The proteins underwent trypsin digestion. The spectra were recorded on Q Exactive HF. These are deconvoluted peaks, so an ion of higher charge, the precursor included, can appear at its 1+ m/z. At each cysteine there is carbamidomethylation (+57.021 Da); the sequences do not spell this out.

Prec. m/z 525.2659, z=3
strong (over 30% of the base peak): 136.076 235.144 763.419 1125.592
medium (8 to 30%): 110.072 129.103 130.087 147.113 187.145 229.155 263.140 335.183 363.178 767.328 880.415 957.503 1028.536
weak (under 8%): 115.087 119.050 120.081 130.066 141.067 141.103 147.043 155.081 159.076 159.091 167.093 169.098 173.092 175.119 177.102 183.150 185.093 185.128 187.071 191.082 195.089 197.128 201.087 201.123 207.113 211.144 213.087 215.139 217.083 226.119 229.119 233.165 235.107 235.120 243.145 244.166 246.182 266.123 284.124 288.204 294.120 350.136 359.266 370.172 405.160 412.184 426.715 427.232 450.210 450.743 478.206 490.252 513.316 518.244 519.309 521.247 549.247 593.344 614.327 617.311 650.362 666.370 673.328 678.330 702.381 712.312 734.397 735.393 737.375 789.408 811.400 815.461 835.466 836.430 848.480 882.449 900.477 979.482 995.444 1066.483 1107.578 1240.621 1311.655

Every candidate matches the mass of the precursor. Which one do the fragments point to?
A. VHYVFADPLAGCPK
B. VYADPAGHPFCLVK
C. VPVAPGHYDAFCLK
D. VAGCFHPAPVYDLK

VYADPAGHPFCLVK, labeled B.

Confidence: 0.99
Peak identities: 110.072 imm H | 120.081 imm F | 129.103 y1-H2O | 130.087 y1-NH3 | 136.076 imm Y | 141.103 internal-PA-CO | 147.113 y1 | 159.076 internal-AD-CO | 167.093 internal-GH-CO | 169.098 internal-PA | 185.093 internal-DP-CO | 187.071 internal-AD | 195.089 internal-GH | 207.113 internal-YA-CO | 213.087 internal-DP | 226.119 internal-PAG | 229.155 y2-NH3 | 235.107 internal-YA | 235.120 internal-HP | 235.144 a2 | 246.182 y2 | 263.140 b2 | 266.123 internal-AGH | 284.124 internal-ADP | 350.136 internal-YAD | 359.266 y3 | 363.178 internal-PAGH | 405.160 internal-PFC | 450.743 y7^2 | 518.244 internal-PFCL | 617.311 internal-PFCLV | 666.370 y5 | 763.419 y6 | 900.477 y7 | 957.503 y8 | 1028.536 y9 | 1125.592 y10 | 1240.621 y11 | 1311.655 y12